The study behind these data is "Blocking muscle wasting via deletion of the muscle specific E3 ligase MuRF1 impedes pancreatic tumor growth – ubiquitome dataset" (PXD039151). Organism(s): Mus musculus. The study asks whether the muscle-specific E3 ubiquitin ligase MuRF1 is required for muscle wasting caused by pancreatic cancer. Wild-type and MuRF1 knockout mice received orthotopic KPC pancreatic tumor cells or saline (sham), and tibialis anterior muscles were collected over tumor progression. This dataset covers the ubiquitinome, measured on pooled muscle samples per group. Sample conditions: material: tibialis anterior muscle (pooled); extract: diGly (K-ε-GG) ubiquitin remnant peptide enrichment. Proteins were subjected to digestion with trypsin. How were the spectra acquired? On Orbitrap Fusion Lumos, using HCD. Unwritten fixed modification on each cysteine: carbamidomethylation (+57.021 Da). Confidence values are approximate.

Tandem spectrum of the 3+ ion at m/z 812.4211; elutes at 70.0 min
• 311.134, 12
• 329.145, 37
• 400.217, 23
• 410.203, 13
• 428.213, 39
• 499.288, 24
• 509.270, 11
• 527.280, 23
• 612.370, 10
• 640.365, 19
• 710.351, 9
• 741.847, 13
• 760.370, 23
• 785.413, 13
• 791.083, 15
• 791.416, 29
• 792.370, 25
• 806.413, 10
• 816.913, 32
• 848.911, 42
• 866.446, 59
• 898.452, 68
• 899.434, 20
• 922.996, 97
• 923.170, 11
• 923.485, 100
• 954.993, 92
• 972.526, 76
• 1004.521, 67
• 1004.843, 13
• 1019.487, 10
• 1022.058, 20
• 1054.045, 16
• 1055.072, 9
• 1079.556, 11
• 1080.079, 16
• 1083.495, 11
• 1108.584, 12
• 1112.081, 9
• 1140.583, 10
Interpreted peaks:
m/z 311.134: b3-H2O
m/z 329.145: b3
m/z 400.217: a4
m/z 410.203: b4-H2O
m/z 428.213: b4
m/z 499.288: a5
m/z 509.270: b5-H2O
m/z 527.280: b5
m/z 612.370: a6
m/z 640.365: b6
m/z 741.847: y13^2
m/z 792.370: y14^2
m/z 806.413: prec-H2O^3
m/z 848.911: y15^2
m/z 898.452: y16^2
m/z 954.993: y17^2
m/z 1004.521: y18^2
m/z 1054.045: y19^2
m/z 1083.495: y10
Top hit: (fo)-KGDVVIVLTGWRP(ox)GSGFTNTMR
Conf.: 0.20
Alternative assignments: K(fo)GDVVIVLTGWRPGSGFTNTM(ox)R (prob. 0.15); (fo)-KGDVVIVLTGWRPGSGFTNTM(ox)R (prob. 0.05)
The peaks do not settle the modification site.